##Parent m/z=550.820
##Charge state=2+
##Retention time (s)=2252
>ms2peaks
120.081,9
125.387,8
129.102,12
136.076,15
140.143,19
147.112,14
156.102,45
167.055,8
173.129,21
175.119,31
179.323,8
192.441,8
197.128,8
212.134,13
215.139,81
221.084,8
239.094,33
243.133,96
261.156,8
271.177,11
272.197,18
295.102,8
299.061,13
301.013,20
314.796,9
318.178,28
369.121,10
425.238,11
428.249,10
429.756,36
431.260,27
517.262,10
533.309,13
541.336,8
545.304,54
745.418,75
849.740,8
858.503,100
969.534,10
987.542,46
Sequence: IEIK[Lactyl]NLGGGK - 75%
Ion assignments: 129.102: y1-H2O | 147.112: y1 | 215.139: a2 | 243.133: b2 | 261.156: y3 | 318.178: y4 | 428.249: IK[Lactyl]N internal | 429.756: y8 2+ | 431.260: y5 | 541.336: IK[Lactyl]NL internal | 545.304: y6 | 745.418: y7 | 858.503: y8 | 969.534: y9-H2O | 987.542: y9

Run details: The sample comes from Frankliniella sp. BIOUG14947-G11. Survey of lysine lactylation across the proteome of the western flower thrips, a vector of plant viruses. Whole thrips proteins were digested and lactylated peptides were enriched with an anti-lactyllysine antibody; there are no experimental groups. Recorded for this sample: material: whole insect; extract: anti-lactyllysine immunoaffinity enrichment. Digestion enzyme: trypsin. How were the spectra acquired? On Q Exactive HF, using HCD.